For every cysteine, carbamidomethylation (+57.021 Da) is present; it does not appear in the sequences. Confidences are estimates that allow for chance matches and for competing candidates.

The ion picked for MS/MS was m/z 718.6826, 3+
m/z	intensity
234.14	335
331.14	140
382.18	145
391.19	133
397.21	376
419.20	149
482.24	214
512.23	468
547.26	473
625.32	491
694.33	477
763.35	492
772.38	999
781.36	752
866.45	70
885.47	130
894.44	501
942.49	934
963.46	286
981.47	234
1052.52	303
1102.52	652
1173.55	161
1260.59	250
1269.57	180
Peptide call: RFDQFSLSACGLFLDYSK, probability 99%
Formula: C98H144N24O29S | Theoretical neutral mass: 2153.0252 Da | Share of listed intensity explained: 100% | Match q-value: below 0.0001 | Observed mass: 2153.026 Da
Assigned peaks:
234.14	y2+
397.21	y3+
512.23	y4+
625.32	y5+
772.38	y6+
885.47	y7+
942.49	y8+
1102.52	y9+
1173.55	y10+
1260.59	y11+
419.20	b3+
547.26	b4+
694.33	b5+
781.36	b6+
391.19	b6++
894.44	b7+
981.47	b8+
1052.52	b9+
1269.57	b11+
763.35	b6-H2O+
382.18	b6-H2O++
963.46	b8-H2O+
482.24	b8-H2O++
866.45	a7+
331.14	internal CGL

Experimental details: Organism of origin: Pseudomonas putida KT2440. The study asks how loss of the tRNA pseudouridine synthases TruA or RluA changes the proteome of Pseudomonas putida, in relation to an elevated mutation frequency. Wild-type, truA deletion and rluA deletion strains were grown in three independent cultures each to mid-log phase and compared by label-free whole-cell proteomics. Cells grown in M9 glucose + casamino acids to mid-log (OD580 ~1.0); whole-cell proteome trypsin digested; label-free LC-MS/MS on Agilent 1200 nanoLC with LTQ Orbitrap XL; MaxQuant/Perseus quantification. Recorded for this sample: strain: PaW85 (KT2440 isogenic); material: whole cells; genotype: wild type; medium: M9 glucose + casamino acids; time: mid-log phase. Protease: trypsin. Data were collected on LTQ Orbitrap XL.